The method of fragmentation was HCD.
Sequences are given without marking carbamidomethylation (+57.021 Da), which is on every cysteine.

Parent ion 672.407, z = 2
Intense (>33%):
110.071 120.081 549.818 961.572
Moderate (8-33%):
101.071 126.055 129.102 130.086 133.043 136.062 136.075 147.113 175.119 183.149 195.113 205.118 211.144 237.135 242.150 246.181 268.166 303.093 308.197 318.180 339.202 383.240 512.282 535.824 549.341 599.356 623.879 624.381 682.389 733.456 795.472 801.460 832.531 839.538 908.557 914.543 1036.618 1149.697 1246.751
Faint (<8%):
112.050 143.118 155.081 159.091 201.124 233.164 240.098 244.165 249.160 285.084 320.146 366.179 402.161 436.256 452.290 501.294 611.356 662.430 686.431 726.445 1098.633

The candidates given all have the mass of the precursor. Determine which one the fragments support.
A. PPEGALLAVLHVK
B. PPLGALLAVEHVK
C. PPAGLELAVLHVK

Answer: B
Matches (b and y ions) = 11 for A, 23 for B and 13 for C.

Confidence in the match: firm
Annotated peaks: 147.11 = y1; 246.18 = y2; 383.24 = y3; 512.28 = y4; 611.36 = y5; 682.39 = y6; 795.47 = y7; 908.56 = y8; 1036.62 = y10; 1149.70 = y11; 1246.75 = y12; 623.88 = y12++; 195.11 = b2; 308.20 = b3; 436.26 = b5; 549.34 = b6; 662.43 = b7; 733.46 = b8; 832.53 = b9; 961.57 = b10; 1098.63 = b11; 549.82 = b11++; 599.36 = b12++; 129.10 = y1-H2O; 130.09 = y1-NH3; 183.15 = internal-PL-CO; 211.14 = internal-PL; 237.14 = internal-HV; 242.15 = internal-LGA; 268.17 = internal-PLG; 339.20 = internal-PLGA; 366.18 = internal-VEH; 452.29 = internal-PLGAL; 110.07 = immonium H; 624.38 = y12++ iso1